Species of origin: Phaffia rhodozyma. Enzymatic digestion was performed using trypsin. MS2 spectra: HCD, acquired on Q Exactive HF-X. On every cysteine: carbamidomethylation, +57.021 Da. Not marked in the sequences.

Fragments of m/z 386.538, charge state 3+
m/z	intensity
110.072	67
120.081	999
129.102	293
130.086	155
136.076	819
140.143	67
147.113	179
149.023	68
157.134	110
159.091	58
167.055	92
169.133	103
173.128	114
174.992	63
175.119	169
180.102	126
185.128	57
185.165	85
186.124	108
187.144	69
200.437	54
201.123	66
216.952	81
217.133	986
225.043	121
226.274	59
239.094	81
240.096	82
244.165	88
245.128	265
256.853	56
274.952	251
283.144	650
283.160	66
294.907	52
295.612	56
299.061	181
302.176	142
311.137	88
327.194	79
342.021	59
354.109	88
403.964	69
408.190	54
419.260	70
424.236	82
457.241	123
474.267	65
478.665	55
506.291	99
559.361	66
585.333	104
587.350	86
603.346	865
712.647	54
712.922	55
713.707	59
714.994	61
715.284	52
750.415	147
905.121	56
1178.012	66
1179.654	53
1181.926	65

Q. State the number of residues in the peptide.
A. Residue count: 10.

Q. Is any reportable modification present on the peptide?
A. No, there is none to report.

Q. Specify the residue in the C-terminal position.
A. Lysine, i.e. K.

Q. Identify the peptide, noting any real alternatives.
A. FYPFPSSGKK, probability 99%

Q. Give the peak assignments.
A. 120.081 is immonium F; 217.133 is int. PF-CO; 603.346 is y6; 136.076 is immonium Y; 283.144 is a2; 129.102 is y1-H2O; 245.128 is int. PF; 147.113 is y1; 130.086 is y1-NH3; 750.415 is y7; 302.176 is y6^2; 457.241 is int. PSSGK; 186.124 is int. GK; 585.333 is y6-H2O; 506.291 is y5; 311.137 is b2; 424.236 is y8^2; 419.260 is y4; 283.160 is y8^3; 408.190 is b3